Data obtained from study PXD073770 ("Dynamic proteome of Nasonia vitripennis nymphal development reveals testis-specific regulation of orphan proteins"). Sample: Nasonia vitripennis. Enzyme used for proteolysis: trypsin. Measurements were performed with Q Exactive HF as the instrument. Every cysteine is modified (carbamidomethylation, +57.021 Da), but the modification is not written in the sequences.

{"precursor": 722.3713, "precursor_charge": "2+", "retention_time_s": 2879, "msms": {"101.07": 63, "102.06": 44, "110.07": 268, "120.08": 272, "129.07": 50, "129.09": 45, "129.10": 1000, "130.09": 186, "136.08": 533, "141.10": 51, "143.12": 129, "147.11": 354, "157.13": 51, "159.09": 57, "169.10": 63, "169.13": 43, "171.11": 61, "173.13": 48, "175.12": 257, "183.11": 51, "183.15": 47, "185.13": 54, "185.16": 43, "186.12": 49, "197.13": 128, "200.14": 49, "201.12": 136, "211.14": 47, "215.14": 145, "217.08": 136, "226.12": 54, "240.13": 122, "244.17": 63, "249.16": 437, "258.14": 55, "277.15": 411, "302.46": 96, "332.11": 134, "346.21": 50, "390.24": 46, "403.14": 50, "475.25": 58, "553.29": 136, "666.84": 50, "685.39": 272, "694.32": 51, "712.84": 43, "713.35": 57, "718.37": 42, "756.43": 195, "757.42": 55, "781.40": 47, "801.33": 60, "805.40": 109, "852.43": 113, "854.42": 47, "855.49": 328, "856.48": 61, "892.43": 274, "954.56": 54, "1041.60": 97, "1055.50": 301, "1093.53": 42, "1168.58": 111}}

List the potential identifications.
SEDASVVAPIEQAK
Confidence: confident

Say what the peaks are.
101.07 immonium Q; 102.06 immonium E; 129.10 y1-18; 130.09 y1-17; 147.11 y1; 200.14 y2-18; 201.12 y2-17; 217.08 b2; 240.13 internal ASV-18; 258.14 internal ASV; 332.11 b3; 346.21 y3; 403.14 b4; 475.25 y4; 685.39 y6; 713.35 precursor-18^2; 756.43 y7; 855.49 y8; 954.56 y9; 1041.60 y10
Likely interfering peptide: LYIYSSGSVEAQK (2+), giving 277.15 b2; 390.24 b3; 892.43 y9; 1055.50 y10; 1168.58 y11